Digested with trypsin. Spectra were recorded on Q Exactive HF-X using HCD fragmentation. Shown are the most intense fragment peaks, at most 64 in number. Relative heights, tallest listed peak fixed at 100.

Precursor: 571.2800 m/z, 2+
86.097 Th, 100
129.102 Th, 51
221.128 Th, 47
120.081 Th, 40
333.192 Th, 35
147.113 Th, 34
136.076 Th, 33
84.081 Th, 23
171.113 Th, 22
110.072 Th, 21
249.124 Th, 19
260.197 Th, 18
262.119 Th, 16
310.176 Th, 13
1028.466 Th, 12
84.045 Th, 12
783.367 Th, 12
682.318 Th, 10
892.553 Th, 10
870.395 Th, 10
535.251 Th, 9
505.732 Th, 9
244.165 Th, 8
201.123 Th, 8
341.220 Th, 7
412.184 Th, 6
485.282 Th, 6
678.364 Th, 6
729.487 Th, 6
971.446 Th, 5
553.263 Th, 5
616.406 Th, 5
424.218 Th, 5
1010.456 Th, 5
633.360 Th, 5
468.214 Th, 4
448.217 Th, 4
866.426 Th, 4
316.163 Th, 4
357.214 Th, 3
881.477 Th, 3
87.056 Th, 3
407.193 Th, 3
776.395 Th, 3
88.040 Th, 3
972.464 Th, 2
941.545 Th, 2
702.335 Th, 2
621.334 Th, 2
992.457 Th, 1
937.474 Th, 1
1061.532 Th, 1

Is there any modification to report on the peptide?
No modifications to list.

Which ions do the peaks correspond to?
147.113 y(1) +K
333.192 y(2) +W
448.217 y(3) +D
535.251 y(4) +S
682.318 y(5) +F
783.367 y(6) +T
870.395 y(7) +S
971.446 y(8) +T
1028.466 y(9) +G
171.113 b(2) +LG
129.102 y(1)-H2O
316.163 y(2)-NH3
1010.456 y(9)-H2O
505.732 y(9)-H2O(2+)
244.165 a(3)
84.081 immonium K-NH3
86.097 immonium L/I
88.040 immonium D
120.081 immonium F

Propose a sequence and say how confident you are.
LGTSTFSDWK
Est. probability: 0.99
Likely also present: TFYLIKDIK [z=2] - b(2) 249.124, y(2) 260.197, b(3) 412.184, y(5) 616.406, y(6) 729.487, b(7) 881.477, y(7) 892.553